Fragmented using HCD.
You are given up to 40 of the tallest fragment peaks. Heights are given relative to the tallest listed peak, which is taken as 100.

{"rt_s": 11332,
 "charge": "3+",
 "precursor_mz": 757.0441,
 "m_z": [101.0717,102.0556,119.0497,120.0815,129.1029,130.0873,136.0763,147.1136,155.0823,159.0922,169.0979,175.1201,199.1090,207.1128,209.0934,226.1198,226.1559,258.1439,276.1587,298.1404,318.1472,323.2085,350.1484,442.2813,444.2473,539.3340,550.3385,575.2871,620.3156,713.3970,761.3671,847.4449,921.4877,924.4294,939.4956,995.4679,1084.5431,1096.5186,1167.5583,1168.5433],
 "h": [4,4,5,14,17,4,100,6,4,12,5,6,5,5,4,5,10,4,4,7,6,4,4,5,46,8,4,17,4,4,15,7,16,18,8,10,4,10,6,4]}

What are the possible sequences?
  EPPKPAGVYYATAYWMPAEK (prob. 99%)

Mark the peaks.
102.0556	a1
129.1029	y1-H2O
130.0873	y1-NH3
136.0763	imm(Y)
147.1136	y1
159.0922	imm(W)
169.0979	internal-PA
199.1090	a2
209.0934	b2-H2O
226.1198	internal-PAG
226.1559	internal-PK
258.1439	y2-H2O
276.1587	y2
298.1404	internal-PAE
323.2085	internal-PPK
350.1484	internal-YW
444.2473	y4
550.3385	internal-PKPAGV
575.2871	y5
761.3671	y6
921.4877	b9-H2O
924.4294	y7
939.4956	b9
995.4679	y8
1084.5431	b10-H2O
1096.5186	y9
1167.5583	y10

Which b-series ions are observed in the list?
b9.

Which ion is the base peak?
You are looking at imm(Y) at m/z 136.0763, which corresponds to the immonium ion of tyrosine.